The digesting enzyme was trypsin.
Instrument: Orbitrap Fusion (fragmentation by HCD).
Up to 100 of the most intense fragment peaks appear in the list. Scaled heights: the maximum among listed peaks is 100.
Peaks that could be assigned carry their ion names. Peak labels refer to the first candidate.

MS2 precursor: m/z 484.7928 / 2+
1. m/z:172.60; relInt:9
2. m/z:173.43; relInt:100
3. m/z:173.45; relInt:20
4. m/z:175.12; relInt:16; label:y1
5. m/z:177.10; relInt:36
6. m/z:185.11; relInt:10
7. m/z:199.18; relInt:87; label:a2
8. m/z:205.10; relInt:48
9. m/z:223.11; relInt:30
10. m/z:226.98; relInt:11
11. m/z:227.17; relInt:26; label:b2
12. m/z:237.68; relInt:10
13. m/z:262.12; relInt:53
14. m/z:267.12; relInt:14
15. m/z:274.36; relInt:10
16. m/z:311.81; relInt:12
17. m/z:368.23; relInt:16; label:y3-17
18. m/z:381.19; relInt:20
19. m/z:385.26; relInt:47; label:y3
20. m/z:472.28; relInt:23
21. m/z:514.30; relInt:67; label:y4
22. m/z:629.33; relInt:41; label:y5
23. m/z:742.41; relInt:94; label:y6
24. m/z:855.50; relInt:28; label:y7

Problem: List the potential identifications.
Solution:
  ILLDEPIR (near certain)

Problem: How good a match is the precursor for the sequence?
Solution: m/z calculated: 484.7924. Resulting error: +0.8 ppm.